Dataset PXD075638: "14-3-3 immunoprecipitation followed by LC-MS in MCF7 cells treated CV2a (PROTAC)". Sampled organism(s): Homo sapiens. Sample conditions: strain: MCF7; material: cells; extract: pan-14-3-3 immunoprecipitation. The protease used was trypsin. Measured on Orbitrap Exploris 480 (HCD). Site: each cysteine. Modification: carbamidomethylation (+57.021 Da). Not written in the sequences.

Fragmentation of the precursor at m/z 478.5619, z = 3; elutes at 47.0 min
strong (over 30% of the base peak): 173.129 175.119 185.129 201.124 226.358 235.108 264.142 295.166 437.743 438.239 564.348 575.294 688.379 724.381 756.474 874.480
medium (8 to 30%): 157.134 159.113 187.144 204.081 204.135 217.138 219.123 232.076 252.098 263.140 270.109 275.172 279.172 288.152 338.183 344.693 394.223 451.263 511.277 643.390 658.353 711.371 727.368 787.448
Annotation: 437.743: y8++ | 688.379: y6 | 438.239: y4 | 575.294: y5 | 874.480: y8 | 344.693: y6++ | 204.135: y2 | 275.172: y3 | 787.448: y7 | 288.152: y5++ | 511.277: y9++ | 394.223: y7++ | 270.109: a3
Peptide call: DQ(-17.03)ADFSVLHYAGK
Reliability: favoured